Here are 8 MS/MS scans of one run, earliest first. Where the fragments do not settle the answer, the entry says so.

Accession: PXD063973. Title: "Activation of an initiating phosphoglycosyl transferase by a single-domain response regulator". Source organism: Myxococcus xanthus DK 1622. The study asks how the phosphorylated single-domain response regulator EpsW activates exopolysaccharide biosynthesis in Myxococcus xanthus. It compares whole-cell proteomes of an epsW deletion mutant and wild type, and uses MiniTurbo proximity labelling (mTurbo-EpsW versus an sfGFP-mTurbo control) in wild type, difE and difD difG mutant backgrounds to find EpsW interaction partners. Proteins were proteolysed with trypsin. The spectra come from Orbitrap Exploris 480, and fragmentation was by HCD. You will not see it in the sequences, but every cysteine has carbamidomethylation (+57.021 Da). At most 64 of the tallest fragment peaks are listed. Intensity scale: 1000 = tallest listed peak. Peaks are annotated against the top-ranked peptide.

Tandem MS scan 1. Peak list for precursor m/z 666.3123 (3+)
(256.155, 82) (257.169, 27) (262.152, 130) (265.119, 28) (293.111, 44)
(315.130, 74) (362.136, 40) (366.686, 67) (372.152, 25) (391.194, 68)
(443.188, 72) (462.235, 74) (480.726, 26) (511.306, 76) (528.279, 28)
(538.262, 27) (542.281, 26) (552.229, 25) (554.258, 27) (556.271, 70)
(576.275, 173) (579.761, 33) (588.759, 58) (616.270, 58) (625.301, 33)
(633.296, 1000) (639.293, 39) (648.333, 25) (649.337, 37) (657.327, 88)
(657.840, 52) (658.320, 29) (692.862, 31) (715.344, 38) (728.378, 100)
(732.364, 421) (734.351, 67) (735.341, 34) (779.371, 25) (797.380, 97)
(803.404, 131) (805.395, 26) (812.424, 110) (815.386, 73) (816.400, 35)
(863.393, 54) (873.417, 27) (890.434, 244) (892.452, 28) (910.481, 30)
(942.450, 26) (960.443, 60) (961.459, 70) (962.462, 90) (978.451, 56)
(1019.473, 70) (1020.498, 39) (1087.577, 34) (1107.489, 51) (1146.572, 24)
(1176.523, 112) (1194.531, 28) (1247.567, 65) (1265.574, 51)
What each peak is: y7 at 890.434; y8 at 961.459; y13++ at 734.351; y18++ at 962.462; b4 at 372.152; b13 at 1176.523; y7-NH3 at 873.417
Peptide: AANDGVSSNFAAATQWEQK as its M+2 isotope 60%; or another sequence or form 40%
Precursor neutral mass: 1995.915 Da (M+2 peak)

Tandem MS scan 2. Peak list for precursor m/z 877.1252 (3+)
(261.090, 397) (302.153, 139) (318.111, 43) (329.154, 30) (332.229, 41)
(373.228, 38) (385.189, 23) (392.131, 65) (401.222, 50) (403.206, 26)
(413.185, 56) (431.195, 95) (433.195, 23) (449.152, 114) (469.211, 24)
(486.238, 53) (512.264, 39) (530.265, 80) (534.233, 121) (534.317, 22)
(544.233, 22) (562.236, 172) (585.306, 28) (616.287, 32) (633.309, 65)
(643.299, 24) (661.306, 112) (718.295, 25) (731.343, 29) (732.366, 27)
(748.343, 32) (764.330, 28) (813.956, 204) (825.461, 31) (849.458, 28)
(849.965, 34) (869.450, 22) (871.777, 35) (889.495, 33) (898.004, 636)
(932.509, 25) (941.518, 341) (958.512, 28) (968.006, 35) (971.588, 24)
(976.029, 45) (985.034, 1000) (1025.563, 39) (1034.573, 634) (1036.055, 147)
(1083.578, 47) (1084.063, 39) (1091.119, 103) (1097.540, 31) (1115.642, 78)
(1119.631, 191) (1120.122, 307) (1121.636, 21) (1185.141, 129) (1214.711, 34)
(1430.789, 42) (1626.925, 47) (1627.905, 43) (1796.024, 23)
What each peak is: y3 at 332.229; y9 at 971.588; y11 at 1115.642; y12 at 1214.711; y14 at 1430.789; y16++ at 813.956; y18++ at 898.004; y19++ at 941.518; y20++ at 985.034; y21++ at 1034.573; y22++ at 1091.119; y23++ at 1119.631; y24++ at 1185.141; b2 at 261.090; b3 at 392.131; b4 at 449.152; b5 at 562.236; b6 at 661.306; b7 at 748.343; y18-NH3++ at 889.495; y19-H2O++ at 932.509; y20-H2O++ at 976.029; y21-H2O++ at 1025.563; b6-H2O at 643.299; a6 at 633.309; int MGL at 302.153; int EMG at 318.111; int MGLV at 401.222; int EMGL at 431.195
Peptide: MEMGLVSSPAPVSEVGSGPEK(me)TIGKK 60%; or MEMGLVSSPAPVSEVGSGPE(me)KTIGKK 20%; or MEMGLVSSPAPVSEVGSGPEKTIGK(me)K 5%; or another sequence or form 15%
The peaks do not settle the modification site.
Precursor neutral mass: 2628.354 Da

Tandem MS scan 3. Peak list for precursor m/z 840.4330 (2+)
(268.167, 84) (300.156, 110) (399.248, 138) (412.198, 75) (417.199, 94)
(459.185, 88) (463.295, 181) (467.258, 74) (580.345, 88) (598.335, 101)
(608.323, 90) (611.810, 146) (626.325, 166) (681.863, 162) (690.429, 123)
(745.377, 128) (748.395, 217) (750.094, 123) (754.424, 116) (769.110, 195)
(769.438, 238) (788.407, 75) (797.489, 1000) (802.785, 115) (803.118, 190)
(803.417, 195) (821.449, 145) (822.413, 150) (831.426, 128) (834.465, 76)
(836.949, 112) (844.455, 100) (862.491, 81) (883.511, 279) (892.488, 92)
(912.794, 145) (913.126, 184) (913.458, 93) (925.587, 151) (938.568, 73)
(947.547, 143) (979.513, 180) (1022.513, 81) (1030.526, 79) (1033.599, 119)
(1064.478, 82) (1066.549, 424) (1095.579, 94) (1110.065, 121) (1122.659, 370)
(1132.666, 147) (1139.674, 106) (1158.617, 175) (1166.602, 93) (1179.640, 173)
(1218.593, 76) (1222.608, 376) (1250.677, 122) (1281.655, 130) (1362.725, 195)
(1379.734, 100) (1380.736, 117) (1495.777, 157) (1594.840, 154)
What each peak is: y7 at 821.449; y8 at 892.488; y9 at 979.513; y10 at 1066.549; y11 at 1179.640; y12 at 1250.677; y13 at 1379.734; b3 at 300.156; prec-NH3++ at 831.426; y13 M+1 at 1380.736
Peptide: EAVEALSSAFQTQGLK as its M+1 isotope 90%
Modified residues: none
Calculated monoisotopic mass: 1677.8574 Da
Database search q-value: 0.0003
Precursor neutral mass: 1678.851 Da (M+1 peak)

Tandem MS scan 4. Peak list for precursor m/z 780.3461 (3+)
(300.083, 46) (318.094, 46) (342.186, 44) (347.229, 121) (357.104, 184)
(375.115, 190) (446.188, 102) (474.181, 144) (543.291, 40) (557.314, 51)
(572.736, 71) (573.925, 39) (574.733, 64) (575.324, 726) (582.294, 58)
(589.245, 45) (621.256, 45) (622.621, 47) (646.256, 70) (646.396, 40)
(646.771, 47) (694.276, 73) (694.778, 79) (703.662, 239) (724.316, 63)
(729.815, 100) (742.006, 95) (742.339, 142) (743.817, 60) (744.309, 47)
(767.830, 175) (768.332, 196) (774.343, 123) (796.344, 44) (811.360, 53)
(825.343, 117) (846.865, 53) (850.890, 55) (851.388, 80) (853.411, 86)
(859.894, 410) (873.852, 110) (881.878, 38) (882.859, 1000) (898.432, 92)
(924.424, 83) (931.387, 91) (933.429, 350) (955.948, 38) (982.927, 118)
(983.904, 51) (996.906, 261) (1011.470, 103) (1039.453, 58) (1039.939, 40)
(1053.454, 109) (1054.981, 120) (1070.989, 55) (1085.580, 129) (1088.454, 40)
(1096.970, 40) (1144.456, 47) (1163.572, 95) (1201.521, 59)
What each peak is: y3 at 347.229; y5 at 575.324; y7++ at 446.188; y10 at 1201.521; y14++ at 811.360; y15++ at 859.894; y16++ at 933.429; y18++ at 1011.470; y19++ at 1054.981; y19+++ at 703.662; y20+++ at 742.006; b3 at 318.094; b4 at 375.115; b5 at 474.181; b6 at 621.256; b10 at 1039.453; y5-H2O at 557.314; y15-H2O++ at 850.890; y15-NH3++ at 851.388; y16-H2O++ at 924.424; b3-H2O at 300.083; b4-H2O at 357.104; prec-H2O+++ at 774.343; int PMI at 342.186; y20+++ M+1 at 742.339
Peptide: DDSGVFPGYTVPNVYDPMISK + a calcium ion in place of two protons (+37.947 Da) (site open) 90%
Precursor neutral mass: 2338.016 Da

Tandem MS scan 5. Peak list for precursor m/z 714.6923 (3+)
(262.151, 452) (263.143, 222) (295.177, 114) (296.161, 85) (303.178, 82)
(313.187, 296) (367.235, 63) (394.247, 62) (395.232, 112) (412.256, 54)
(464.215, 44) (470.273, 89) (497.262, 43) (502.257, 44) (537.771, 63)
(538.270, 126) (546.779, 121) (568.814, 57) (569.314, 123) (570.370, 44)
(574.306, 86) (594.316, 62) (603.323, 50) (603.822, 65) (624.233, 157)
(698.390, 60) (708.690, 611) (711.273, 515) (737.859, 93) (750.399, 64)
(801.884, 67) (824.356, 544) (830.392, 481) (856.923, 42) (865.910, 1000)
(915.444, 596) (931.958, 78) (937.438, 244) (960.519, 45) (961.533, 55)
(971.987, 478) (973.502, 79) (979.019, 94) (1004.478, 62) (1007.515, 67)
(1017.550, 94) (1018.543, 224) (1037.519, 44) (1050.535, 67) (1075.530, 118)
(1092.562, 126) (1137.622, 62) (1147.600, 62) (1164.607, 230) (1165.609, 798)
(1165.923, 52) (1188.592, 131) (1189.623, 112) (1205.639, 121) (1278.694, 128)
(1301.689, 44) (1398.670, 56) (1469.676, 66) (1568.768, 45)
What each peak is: nothing assigned
Peptide: no reliable match
Precursor neutral mass: 2141.055 Da

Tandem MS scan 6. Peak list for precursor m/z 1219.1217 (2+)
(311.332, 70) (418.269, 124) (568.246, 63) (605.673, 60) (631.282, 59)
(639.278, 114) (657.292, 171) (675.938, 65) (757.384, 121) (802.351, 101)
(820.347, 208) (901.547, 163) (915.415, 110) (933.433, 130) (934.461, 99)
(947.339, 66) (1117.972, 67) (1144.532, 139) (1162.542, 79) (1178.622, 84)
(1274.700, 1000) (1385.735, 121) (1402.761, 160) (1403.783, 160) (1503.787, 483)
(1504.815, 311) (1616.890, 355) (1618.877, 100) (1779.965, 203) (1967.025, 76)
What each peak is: y4 at 418.269; y9 at 901.547; y12 at 1274.700; y13 at 1402.761; y14 at 1503.787; y15 at 1616.890; y16 at 1779.965; b8 at 657.292; b9 at 820.347; b10 at 933.433; b12 at 1162.542; y13-NH3 at 1385.735; b7-H2O at 568.246; b8-H2O at 639.278; b9-H2O at 802.351; b10-H2O at 915.415; b12-H2O at 1144.532
Peptide: GLDGGADAYLTQPFEGAELIATVK as its M+1 isotope 90%
Modified residues: none
Calculated monoisotopic mass: 2435.2220 Da
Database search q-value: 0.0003
Precursor neutral mass: 2436.229 Da (M+1 peak)

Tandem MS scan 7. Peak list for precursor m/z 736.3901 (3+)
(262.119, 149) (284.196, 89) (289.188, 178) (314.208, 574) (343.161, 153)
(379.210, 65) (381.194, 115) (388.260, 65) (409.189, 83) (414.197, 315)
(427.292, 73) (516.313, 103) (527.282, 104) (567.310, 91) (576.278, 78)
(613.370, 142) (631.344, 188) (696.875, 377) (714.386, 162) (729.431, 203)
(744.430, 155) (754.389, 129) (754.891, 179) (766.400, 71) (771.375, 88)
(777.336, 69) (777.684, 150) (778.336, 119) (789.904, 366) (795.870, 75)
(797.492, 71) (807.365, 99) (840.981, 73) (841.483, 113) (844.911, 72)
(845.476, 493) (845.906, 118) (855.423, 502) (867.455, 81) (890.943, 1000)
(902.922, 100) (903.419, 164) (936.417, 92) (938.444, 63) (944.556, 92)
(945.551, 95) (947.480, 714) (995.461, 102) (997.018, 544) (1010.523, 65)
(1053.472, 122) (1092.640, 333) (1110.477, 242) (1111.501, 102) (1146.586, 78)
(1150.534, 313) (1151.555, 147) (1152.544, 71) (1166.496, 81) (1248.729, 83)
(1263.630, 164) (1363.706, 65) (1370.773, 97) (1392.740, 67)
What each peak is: y3 at 289.188; y4 at 388.260; y5 at 516.313; y6 at 631.344; y7 at 744.430; y8 at 845.476; y9 at 944.556; y13 at 1392.740; y13++ at 696.875; y14++ at 754.389; y15++ at 789.904; y16++ at 855.423; y17++ at 890.943; y18++ at 947.480; y19++ at 997.018; b3 at 314.208; b4 at 427.292; b11 at 1150.534; b12 at 1263.630; int VLA at 284.196; int DQV at 343.161; int DQVA at 414.197; y14++ M+1 at 754.891; y9 M+1 at 945.551
Peptide: TLVLAMADPTDLVTLDQVAAK and a sodium ion in place of a proton (+21.982 Da), position not fixed by the fragments 90%
Precursor neutral mass: 2206.148 Da

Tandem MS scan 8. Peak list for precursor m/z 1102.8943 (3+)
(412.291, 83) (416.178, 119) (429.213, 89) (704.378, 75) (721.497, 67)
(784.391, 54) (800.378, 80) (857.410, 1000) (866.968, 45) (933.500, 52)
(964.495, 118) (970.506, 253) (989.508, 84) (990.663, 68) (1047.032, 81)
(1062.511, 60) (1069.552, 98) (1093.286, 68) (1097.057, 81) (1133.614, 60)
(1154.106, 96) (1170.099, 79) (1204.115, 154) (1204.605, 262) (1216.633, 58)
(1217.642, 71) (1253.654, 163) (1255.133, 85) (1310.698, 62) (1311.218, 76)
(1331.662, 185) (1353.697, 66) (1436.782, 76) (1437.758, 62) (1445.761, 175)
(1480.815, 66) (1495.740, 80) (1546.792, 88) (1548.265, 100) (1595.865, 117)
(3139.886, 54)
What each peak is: y7 at 704.378; y12 at 1133.614; y22++ at 1097.057; y24++ at 1204.115; y25++ at 1253.654; y27++ at 1353.697; y29++ at 1445.761; y31++ at 1546.792; b4 at 416.178; b8 at 800.378; b15-NH3 at 1495.740
Peptide: NVSDPSSLVTLANLTDLATMESTGAIAGGM(ox)KPK as its M+1 isotope 90%
Modified residues: oxidation on M30
Calculated monoisotopic mass: 3304.6531 Da
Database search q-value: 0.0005
Precursor neutral mass: 3305.661 Da (M+1 peak)